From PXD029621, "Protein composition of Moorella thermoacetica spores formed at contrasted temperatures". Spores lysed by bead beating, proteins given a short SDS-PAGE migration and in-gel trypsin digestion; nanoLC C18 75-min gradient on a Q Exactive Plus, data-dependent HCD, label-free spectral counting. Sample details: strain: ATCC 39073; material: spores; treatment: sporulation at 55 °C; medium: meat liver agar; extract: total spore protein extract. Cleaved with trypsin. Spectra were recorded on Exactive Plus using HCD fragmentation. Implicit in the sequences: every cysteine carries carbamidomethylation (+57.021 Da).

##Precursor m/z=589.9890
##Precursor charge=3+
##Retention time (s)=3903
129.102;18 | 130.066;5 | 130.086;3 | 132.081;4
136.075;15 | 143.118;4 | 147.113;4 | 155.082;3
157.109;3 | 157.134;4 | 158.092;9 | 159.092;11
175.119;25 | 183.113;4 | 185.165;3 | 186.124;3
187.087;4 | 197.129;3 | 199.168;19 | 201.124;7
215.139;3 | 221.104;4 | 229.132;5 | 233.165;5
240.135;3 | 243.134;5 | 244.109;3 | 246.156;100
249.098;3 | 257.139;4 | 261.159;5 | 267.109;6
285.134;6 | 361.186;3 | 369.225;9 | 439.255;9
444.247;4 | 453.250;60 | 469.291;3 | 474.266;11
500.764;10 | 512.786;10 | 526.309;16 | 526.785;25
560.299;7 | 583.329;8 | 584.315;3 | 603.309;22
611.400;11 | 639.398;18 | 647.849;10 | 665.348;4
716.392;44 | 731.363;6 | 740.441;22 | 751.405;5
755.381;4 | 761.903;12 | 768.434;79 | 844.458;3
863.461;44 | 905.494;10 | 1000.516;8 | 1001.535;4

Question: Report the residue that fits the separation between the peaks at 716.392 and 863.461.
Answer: The distance between the peaks is 147.069, which fits the residue mass of phenylalanine (F), 147.068.

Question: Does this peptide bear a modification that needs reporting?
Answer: No modification to report.

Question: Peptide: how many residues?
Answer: Number of residues: 16.

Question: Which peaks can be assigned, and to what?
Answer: 175.119: y(1), 246.156: y(2), 361.186: y(3), 474.266: y(4), 603.309: y(5), 716.392: y(6), 863.461: y(7), 1000.516: y(8), 500.764: y(8)(2+), 469.291: b(5), 526.309: b(6), 639.398: b(7), 768.434: b(8), 905.494: b(9), 453.250: b(9)(2+), 526.785: b(10)(2+), 583.329: b(11)(2+), 647.849: b(12)(2+), 761.903: b(14)(2+), 157.109: y(1)-H2O, 158.092: y(1)-NH3, 229.132: y(2)-NH3, 751.405: b(8)-NH3, 444.247: b(9)-H2O(2+), 611.400: a(7), 740.441: a(8), 584.315: p-NH3(3+), 215.139: int(LE-CO), 233.165: int(FL-CO), 243.134: int(LE), 249.098: int(EH-H2O), 257.139: int(HF-CO), 261.159: int(FL), 267.109: int(EH), 285.134: int(HF)

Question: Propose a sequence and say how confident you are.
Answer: RGLAAGLEHFLELDAR (0.99)

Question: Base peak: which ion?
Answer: That peak, m/z 246.156, is y(2): the last 2 residues (AR), charge 1+.

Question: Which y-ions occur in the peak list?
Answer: y1, y2, y3, y4, y5, y6, y7 and y8.

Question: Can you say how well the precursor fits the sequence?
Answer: We calculate m/z 589.9882, so the error is +1.4 ppm.

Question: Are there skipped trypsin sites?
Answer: 1; cleavage was missed after R1.